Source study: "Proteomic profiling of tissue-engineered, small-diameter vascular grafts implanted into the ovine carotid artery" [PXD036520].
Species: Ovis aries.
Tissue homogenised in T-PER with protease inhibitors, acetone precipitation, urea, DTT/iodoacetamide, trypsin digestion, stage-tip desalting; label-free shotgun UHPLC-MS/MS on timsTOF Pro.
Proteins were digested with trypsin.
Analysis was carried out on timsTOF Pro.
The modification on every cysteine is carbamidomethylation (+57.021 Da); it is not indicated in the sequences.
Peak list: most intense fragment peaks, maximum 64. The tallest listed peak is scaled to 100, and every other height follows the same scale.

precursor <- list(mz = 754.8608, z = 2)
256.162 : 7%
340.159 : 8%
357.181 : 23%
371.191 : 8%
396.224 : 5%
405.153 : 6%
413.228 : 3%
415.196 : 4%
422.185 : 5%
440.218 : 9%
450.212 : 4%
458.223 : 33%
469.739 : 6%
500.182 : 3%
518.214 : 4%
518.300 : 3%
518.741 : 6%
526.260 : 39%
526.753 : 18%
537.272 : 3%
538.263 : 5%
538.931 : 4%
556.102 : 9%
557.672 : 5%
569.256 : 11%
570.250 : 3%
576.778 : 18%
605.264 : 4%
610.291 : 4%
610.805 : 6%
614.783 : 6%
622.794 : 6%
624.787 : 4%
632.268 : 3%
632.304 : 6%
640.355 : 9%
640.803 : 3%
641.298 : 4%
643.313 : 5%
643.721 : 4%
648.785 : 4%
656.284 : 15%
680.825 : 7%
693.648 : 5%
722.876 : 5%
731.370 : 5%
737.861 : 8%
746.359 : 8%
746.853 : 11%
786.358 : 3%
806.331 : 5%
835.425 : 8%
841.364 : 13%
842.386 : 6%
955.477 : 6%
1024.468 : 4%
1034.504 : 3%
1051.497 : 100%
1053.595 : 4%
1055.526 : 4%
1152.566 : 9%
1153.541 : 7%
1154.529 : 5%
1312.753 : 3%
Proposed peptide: DLQTPLGQSFSCR, probability 99%
PTMs: only the fixed ones
Chemical formula: C63H101N19O22S
Share of listed intensity explained: 55%
Backbone bonds with an ion: 7 of 12
Neutral mass: 1507.707 Da
Order not shown by the fragments: D1-L2, P5-L6, G7-Q8, S11-R13
Peaks accounted for: 357.181: b3; 396.224: internal-PLGQ; 405.153: y3-NH3; 422.185: y3; 440.218: b4-H2O; 458.223: b4; 526.260: y9++; 537.272: b5-H2O; 569.256: y4; 576.778: y10++; 632.304: y11-NH3++; 640.803: y11++; 656.284: y5; 746.359: parent-NH3++; 835.425: b8-H2O; 841.364: y7; 1051.497: y9; 1152.566: y10